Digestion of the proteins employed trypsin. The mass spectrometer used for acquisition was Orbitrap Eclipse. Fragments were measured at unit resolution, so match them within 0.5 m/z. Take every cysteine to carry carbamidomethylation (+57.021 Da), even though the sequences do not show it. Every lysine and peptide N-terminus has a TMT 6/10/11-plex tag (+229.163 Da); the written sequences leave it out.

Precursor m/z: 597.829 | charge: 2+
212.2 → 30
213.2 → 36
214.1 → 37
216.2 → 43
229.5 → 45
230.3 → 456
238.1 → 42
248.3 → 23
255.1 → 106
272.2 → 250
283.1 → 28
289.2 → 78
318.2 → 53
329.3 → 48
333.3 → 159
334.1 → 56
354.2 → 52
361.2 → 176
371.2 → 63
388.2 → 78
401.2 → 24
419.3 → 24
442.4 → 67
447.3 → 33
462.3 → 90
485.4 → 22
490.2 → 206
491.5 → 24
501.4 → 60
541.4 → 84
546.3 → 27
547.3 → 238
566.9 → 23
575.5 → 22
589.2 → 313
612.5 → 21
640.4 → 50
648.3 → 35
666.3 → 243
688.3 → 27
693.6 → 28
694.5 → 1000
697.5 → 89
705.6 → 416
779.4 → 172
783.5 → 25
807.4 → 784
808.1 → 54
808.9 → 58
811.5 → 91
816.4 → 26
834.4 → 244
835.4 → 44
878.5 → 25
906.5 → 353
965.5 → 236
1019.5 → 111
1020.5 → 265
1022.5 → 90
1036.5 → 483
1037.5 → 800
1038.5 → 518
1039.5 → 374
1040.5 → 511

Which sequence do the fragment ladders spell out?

For the precursor at m/z 597.829 in charge state 2+, the neutral mass is 1193.643 Da.

y series from the C-terminal end, starting value H2O + H+ (19.018):
y2 289.2: +270.2 = tentatively N + R, order unknown
y3 388.2: +99.0 = V
y4 501.4: +113.2 = L/I
y5 648.3: +146.9 = F
y6 705.6: +57.3 = G
y7 834.4: +128.8 = E
What is left from the last y ion to MH+: 360.3 = M with the terminal +229.16

b series, reading in from the N-terminus, initial value a proton (1.007):
b1 361.2: +360.2 = M with the terminal +229.16
b2 490.2: +129.0 = E
b3 547.3: +57.1 = G
b4 694.5: +147.2 = F
b5 807.4: +112.9 = L/I
b6 906.5: +99.1 = V
b7 1020.5: +114.0 = N
Step from the final b ion to the whole peptide (MH+ - H2O): 156.1 = R

matched_peptide = MEGFIVNR; calculated_mass = 1193.643 Da. The steps do not tell L from I, so the letters chosen there are not shown by the ladders.

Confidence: 99%
Fragment ions: 272.2 [y2-NH3], 289.2 [y2], 333.3 [a1], 361.2 [b1], 371.2 [y3-NH3], 388.2 [y3], 462.3 [a2], 490.2 [b2], 501.4 [y4], 547.3 [b3], 589.2 [precursor-H2O^2], 648.3 [y5], 688.3 [y6-NH3], 694.5 [b4], 705.6 [y6], 779.4 [a5], 807.4 [b5], 816.4 [y7-H2O], 834.4 [y7], 835.4 [y7 13C], 878.5 [a6], 906.5 [b6], 1020.5 [b7]